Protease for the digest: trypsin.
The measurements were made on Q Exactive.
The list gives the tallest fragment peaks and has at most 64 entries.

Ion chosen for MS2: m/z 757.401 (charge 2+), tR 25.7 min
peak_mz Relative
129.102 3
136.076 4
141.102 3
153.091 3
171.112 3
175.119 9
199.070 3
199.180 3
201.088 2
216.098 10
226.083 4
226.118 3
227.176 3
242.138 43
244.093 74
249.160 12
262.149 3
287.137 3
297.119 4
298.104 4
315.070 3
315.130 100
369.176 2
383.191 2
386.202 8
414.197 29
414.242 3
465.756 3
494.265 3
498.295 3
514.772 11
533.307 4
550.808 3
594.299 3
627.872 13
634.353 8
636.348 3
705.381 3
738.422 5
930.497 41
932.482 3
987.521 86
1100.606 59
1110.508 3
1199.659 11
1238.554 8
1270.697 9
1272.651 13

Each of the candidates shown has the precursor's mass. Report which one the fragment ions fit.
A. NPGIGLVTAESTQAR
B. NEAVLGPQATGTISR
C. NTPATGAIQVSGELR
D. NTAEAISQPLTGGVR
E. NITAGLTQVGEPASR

B, that is, NEAVLGPQATGTISR. Ion types: b and y; matched: 1 for A, 16 for B, 2 for C, 4 for D and 2 for E.

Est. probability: 99%
Ion assignments: 175.119 (y_1), 262.149 (y_2), 533.307 (y_5), 634.353 (y_6), 705.381 (y_7), 930.497 (y_9), 465.756 (y_9(2+)), 987.521 (y_10), 494.265 (y_10(2+)), 1100.606 (y_11), 550.808 (y_11(2+)), 1199.659 (y_12), 1270.697 (y_13), 244.093 (b_2), 315.130 (b_3), 414.197 (b_4), 226.083 (b_2-18), 297.119 (b_3-18), 298.104 (b_3-17), 216.098 (a_2), 287.137 (a_3), 386.202 (a_4), 171.112 (int AV), 201.088 (int EA), 226.118 (int PQ)